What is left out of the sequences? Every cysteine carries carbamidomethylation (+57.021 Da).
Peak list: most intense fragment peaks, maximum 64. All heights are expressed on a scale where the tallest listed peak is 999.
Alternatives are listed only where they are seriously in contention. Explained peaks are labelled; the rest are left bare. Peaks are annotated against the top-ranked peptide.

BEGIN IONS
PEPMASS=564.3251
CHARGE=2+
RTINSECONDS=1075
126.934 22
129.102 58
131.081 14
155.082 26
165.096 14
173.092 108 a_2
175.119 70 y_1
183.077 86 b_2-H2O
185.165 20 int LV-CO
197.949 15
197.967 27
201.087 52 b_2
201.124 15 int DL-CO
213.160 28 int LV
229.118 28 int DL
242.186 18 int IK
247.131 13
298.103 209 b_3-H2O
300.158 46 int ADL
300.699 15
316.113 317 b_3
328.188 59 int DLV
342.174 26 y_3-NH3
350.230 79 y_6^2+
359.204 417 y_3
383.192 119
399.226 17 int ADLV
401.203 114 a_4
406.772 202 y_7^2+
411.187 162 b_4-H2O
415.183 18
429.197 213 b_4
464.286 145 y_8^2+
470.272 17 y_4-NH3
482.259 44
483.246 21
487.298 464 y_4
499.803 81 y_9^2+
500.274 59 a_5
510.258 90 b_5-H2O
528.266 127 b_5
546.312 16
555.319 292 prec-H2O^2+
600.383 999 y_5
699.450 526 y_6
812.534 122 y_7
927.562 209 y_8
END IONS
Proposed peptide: EADLVIKPSR
Reliability: very high
Modifications: none; Formula: C49H86N14O16; Calculated mass: 1126.6346 Da; Mass error: +0.9 ppm; Neutral mass: 1126.636 Da; Order not shown by the fragments: P8-S9

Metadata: Protease used: trypsin. Fragmentation mode: HCD.